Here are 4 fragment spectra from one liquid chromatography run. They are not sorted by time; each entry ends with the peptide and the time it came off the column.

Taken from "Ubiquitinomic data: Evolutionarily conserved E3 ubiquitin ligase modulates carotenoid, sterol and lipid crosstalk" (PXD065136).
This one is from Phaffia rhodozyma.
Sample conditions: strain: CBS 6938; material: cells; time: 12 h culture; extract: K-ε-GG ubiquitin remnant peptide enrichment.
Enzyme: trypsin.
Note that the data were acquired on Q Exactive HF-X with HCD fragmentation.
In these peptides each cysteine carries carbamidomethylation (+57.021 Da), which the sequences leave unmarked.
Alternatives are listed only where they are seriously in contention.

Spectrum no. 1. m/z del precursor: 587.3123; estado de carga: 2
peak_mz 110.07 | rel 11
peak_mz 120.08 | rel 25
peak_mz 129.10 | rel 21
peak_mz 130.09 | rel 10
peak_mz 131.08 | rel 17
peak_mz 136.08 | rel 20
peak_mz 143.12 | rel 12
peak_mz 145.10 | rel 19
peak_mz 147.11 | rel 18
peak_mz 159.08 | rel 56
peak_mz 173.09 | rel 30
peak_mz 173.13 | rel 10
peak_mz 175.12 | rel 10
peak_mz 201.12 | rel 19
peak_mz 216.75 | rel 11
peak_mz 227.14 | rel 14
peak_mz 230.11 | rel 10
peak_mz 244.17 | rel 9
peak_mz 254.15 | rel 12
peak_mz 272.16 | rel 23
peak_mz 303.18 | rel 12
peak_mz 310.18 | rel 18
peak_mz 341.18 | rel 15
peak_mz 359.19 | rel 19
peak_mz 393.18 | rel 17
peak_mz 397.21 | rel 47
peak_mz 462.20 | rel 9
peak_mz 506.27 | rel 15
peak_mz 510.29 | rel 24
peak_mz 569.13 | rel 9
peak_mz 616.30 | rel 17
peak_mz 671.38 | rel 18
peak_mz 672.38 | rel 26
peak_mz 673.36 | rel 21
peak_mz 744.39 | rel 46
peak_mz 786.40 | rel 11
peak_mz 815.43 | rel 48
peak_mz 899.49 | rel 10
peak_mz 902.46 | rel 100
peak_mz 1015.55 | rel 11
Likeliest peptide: TGLSAAYISYK [high, 99%]
Identified fragments:
y1-H2O: 129.10
y1-NH3: 130.09
a2: 131.08
imm. Y: 136.08
y1: 147.11
b2: 159.08
internal LS-CO: 173.13
internal LS: 201.12
internal SAA: 230.11
a3: 244.17
b3-H2O: 254.15
b3: 272.16
y2: 310.18
b4-H2O: 341.18
b4: 359.19
internal SAAY: 393.18
y3: 397.21
y4: 510.29
y5: 673.36
y6: 744.39
y7: 815.43
y8: 902.46
y9: 1015.55
RT (min): 62.1

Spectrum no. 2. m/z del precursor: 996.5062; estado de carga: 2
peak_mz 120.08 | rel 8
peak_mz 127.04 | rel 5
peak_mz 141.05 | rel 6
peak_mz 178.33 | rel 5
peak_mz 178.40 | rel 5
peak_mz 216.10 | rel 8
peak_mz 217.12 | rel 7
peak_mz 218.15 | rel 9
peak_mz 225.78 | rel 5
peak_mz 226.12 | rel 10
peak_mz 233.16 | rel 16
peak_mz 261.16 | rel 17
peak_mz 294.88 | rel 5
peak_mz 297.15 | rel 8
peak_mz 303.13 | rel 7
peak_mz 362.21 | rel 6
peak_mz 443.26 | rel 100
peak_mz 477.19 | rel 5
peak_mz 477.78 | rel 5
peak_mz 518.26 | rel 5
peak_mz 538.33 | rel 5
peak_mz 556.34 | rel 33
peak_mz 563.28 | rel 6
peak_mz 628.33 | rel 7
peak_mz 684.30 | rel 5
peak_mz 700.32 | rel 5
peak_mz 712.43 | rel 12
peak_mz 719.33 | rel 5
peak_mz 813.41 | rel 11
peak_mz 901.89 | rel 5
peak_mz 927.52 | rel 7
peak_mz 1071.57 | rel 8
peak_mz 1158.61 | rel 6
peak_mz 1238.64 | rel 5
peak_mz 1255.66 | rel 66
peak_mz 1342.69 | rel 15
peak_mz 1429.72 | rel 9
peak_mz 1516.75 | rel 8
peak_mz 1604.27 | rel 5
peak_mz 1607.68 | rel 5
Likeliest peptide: IFTNSSSPSGSSQGVLPQAK [high, 99%]
Identified fragments:
imm. F: 120.08
internal TN: 216.10
y2: 218.15
internal PQ: 226.12
a2: 233.16
b2: 261.16
internal PQA: 297.15
internal TNS: 303.13
b3: 362.21
y4: 443.26
y5: 556.34
b5: 563.28
y13 2+: 628.33
y7: 712.43
b7-H2O: 719.33
y9: 927.52
y11: 1071.57
y12: 1158.61
y13-NH3: 1238.64
y13: 1255.66
y14: 1342.69
y15: 1429.72
y16: 1516.75
RT (min): 55.3

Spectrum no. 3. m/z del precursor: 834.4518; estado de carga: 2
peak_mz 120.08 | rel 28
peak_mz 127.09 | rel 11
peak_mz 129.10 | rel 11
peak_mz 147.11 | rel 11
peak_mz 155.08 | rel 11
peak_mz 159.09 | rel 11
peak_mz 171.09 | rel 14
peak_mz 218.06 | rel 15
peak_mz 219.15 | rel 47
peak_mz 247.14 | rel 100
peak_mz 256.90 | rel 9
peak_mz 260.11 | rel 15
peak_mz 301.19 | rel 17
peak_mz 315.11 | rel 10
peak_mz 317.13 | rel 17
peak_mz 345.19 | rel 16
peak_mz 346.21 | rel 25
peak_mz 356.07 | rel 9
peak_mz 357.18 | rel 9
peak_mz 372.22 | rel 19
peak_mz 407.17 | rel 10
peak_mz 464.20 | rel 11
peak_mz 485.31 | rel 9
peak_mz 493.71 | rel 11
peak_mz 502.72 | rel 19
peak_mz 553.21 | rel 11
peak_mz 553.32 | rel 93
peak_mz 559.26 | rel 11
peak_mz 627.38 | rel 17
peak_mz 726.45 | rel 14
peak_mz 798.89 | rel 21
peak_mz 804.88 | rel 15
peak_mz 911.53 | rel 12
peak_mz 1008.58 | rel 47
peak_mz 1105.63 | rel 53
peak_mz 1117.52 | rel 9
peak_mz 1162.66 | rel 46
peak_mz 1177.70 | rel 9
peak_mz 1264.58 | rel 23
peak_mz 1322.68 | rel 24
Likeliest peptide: VFVCGPPGQVAAIAGPK [high, 99%]
Identified fragments:
imm. F: 120.08
internal GP-CO: 127.09
y1-H2O: 129.10
y1: 147.11
internal GP: 155.08
internal CG: 218.06
a2: 219.15
b2: 247.14
internal VC: 260.11
y3: 301.19
internal CGP: 315.11
internal VCG: 317.13
b3: 346.21
y4: 372.22
internal FVC: 407.17
internal FVCG: 464.20
y5: 485.31
y12 2+: 553.32
y7: 627.38
y8: 726.45
y10: 911.53
y11: 1008.58
y12: 1105.63
y13: 1162.66
y14: 1322.68
RT (min): 74.3

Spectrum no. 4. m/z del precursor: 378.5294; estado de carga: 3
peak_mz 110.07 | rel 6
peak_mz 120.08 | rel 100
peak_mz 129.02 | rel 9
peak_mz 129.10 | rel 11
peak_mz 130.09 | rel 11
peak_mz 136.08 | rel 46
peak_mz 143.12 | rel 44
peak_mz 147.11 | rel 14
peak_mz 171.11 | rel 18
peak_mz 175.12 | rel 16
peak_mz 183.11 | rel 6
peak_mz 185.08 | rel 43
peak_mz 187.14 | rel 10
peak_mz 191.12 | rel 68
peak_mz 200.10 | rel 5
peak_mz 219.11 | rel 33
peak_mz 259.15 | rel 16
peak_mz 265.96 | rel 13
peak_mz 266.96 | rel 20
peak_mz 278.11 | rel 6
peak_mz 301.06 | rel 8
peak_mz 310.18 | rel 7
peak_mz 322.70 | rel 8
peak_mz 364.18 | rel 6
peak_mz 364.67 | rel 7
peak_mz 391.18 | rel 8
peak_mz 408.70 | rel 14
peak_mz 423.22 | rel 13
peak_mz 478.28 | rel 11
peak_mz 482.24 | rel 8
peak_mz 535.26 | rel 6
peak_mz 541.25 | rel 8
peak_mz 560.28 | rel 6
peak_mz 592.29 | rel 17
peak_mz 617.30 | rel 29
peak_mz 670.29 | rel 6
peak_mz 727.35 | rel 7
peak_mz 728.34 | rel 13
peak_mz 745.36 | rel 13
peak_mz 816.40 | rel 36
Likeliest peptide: VAFAQGHFEK [high, 99%]
Identified fragments:
imm. H: 110.07
imm. F: 120.08
y1-H2O: 129.10
y1-NH3: 130.09
a2: 143.12
y1: 147.11
b2: 171.11
internal AF-CO: 191.12
internal AQ: 200.10
internal AF: 219.11
y6-H2O 2+: 364.18
y6-NH3 2+: 364.67
y7 2+: 408.70
y3: 423.22
y8 2+: 482.24
y4: 560.28
y5: 617.30
y6-H2O: 727.35
y6-NH3: 728.34
y6: 745.36
y7: 816.40
RT (min): 35.4